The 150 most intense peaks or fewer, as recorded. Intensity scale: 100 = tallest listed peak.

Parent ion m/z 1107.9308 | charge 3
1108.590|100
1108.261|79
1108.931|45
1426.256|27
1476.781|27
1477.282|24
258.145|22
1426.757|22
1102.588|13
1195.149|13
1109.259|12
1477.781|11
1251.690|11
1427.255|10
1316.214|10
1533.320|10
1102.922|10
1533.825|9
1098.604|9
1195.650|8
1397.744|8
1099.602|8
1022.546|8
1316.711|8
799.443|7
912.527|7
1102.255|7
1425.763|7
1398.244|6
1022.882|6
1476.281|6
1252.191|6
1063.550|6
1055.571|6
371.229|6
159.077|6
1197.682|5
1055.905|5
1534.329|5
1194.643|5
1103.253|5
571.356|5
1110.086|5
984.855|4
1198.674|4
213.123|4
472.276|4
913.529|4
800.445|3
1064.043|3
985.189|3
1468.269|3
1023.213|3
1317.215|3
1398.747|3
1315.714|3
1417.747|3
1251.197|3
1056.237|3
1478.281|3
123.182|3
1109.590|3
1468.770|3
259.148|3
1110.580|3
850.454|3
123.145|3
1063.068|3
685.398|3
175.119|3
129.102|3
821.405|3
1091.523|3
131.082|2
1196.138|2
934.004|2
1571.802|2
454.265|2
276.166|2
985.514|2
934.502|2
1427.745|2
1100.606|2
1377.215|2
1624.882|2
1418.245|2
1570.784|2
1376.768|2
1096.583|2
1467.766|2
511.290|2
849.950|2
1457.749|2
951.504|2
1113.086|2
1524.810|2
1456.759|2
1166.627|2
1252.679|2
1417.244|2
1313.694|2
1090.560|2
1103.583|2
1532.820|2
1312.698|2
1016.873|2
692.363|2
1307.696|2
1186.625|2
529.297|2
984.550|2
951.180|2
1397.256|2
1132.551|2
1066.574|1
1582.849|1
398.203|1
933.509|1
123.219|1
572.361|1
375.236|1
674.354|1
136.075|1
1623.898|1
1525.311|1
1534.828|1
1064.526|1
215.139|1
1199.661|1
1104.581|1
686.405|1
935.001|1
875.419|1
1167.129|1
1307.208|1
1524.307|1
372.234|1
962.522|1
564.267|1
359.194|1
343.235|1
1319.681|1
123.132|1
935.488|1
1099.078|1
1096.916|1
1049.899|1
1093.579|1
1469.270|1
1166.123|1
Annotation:
175.119,y1 +R
276.166,y2 +T
375.236,y3 +V
571.356,y5 +PV
685.398,y6 +N
799.443,y7 +N
912.527,y8 +L
1098.604,y9 +W
1197.682,y10 +V
1312.698,y11 +D
1456.759,y13 +GS
1570.784,y14 +N
849.950,y15^2+ +K
1166.123,y20^2+
1194.643,y21^2+ +G
1251.197,y22^2+ +L
1315.714,y23^2+ +E
1397.256,y24^2+ +Y
1425.763,y25^2+ +G
1476.281,y26^2+ +T
1532.820,y27^2+ +L
159.077,b2 +SA
258.145,b3 +V
371.229,b4 +L
472.276,b5 +T
529.297,b6 +G
692.363,b7 +Y
821.405,b8 +E
1623.898,b15
933.509,b17^2+ +KN
1307.208,y23-NH3^2+
1417.244,y25-NH3^2+
1467.766,y26-NH3^2+
1524.307,y27-NH3^2+
454.265,b5-H2O
511.290,b6-H2O
674.354,b7-H2O
131.082,a2
343.235,a4
1102.255,prec-NH3^3+
215.139,int. LT
136.075,imm. Y
259.148,b3 iso1
372.234,b4 iso1
572.361,y5 iso1
686.405,y6 iso1
800.445,y7 iso1
850.454,y15^2+ iso1
913.529,y8 iso1
934.004,b17^2+ iso1
934.502,b17^2+ iso2
935.001,b17^2+ iso3
1099.602,y9 iso1
1100.606,y9 iso2
1102.588,prec-NH3^3+ iso1
1102.922,prec-NH3^3+ iso2
1103.253,prec-NH3^3+ iso3
1166.627,y20^2+ iso1
1167.129,y20^2+ iso2
1195.149,y21^2+ iso1
1195.650,y21^2+ iso2
1313.694,y11 iso1
1417.747,y25-NH3^2+ iso1
1418.245,y25-NH3^2+ iso2
1457.749,y13 iso1
1468.269,y26-NH3^2+ iso1
1468.770,y26-NH3^2+ iso2
1469.270,y26-NH3^2+ iso3
1524.810,y27-NH3^2+ iso1
1525.311,y27-NH3^2+ iso2
Proposed sequence: SAVLTGYELGLSRYLKNGSDVWLNNPVVTR
Posterior probability: 99%
Mods: none | Chemical formula: C149H237N41O45 | Protein: Alpha-glucan phosphorylase (Amuc_0235, B2UMC9) | Organism: Akkermansia muciniphila | Residues the ladder does not order: S1-A2, L11-L15, G18-S19, P26-V27

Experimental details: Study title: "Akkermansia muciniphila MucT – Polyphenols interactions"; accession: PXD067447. The sample was obtained from Akkermansia muciniphila ATCC BAA-835. Conditions of this sample: strain: MucT (ATCC BAA-835); material: cells; medium: basal medium; treatment: vehicle control; time: 12 h. Proteins were subjected to digestion with trypsin. Fragmentation was carried out by HCD, with Orbitrap Exploris 480 as the instrument.